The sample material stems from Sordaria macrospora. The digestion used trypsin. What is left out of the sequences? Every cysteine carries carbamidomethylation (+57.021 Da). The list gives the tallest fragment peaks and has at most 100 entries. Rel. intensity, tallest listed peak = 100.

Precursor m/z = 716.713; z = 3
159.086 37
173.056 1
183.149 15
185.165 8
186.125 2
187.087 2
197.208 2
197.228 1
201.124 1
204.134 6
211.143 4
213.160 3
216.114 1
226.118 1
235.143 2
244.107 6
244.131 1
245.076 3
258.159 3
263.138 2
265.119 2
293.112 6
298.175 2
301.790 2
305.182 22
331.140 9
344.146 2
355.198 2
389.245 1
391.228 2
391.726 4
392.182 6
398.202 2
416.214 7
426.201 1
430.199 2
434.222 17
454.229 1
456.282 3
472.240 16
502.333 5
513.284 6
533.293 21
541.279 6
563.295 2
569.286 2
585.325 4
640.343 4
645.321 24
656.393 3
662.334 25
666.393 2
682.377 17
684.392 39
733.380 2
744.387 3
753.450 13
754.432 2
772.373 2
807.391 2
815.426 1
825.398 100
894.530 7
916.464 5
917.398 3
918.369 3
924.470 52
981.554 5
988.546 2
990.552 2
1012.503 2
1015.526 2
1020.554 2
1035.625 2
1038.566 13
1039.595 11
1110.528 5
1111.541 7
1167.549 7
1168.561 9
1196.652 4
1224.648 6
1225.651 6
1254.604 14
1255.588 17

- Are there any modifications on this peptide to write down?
  No modifications to list.

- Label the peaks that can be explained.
  int(PI-CO) = 183.149, a2 = 185.165, y2-H2O = 186.125, int(IS) = 201.124, y2 = 204.134, int(PI) = 211.143, b2 = 213.160, int(GW-CO) = 216.114, int(VY-CO) = 235.143, int(GW) = 244.107, int(KD) = 244.131, int(DE) = 245.076, int(VY) = 263.138, int(YE-CO) = 265.119, int(YE) = 293.112, int(PIS) = 298.175, y3 = 305.182, int(SGW) = 331.140, int(DEV) = 344.146, int(PISG) = 355.198, b7^2 = 391.228, int(VYE) = 392.182, y4-H2O = 416.214, y4 = 434.222, y8-NH3^2 = 454.229, b4 = 456.282, int(VKDE) = 472.240, y5 = 533.293, int(PISGW) = 541.279, b5 = 585.325, int(PISGWV) = 640.343, y6-NH3 = 645.321, a6 = 656.393, y6 = 662.334, b6-H2O = 666.393, b6 = 684.392, y7-H2O = 807.391, y7 = 825.398, b8 = 894.530, y8 = 924.470, b9 = 981.554, b10-H2O = 1020.554, b10 = 1038.566, y9 = 1110.528, y10 = 1167.549, y10+i = 1168.561, b11 = 1224.648, b11+i = 1225.651, y11 = 1254.604

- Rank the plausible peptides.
  1. LVKDEVPISGWVYEVETGK, probability 0.99

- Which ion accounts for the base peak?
  Peak m/z 825.398 -> y7: the last 7 residues (YEVETGK), charge 1+.

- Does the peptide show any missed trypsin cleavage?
  1: after K3.